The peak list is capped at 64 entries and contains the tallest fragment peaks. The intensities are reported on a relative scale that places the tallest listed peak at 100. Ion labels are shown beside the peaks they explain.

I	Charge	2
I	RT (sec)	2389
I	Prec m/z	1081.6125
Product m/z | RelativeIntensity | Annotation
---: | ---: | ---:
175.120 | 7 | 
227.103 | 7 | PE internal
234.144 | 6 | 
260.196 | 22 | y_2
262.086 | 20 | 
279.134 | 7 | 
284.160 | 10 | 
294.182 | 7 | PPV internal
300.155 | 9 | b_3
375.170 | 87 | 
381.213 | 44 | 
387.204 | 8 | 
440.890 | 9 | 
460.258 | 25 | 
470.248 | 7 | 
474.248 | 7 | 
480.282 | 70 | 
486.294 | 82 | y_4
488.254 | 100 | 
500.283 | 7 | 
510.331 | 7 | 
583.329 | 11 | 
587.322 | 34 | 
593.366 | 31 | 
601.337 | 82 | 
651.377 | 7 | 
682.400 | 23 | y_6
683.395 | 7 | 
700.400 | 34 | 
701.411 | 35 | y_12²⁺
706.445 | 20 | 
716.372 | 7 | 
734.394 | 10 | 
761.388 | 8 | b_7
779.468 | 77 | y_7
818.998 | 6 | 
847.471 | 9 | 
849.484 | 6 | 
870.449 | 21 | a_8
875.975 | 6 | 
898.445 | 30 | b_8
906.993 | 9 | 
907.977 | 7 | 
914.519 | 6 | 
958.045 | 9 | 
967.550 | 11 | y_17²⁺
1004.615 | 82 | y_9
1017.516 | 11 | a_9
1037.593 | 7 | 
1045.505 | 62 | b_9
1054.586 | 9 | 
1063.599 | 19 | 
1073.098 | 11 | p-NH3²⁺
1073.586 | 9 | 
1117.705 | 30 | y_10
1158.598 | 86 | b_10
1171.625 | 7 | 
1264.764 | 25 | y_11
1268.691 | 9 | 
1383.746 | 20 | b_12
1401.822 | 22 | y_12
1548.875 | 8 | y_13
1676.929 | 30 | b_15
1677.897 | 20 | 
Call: LDALSNFHFIPKPPVPEIK
Match confidence: 0.90
Mods: none
Precursor error: +7.8 ppm
Matched intensity: 47%
Bonds covered: 11 of 18
Protein match: U3 small nucleolar ribonucleoprotein protein MPP10 (MPHOSPH10, O00566)
Organism: Homo sapiens
Neutral mass: 2161.210 Da
Residues the ladder does not order: L1-D2, L4-N6, P11-K12, P14-V15, P16-E17, I18-K19

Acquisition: Species sampled: Homo sapiens. Experimental condition: run type: fraction series; strain: Hep3B; material: cells; health: hepatocellular carcinoma; method: Q Exactive, data-dependent LC-MS/MS; fraction: fraction 18. MS/MS fragmentation: HCD.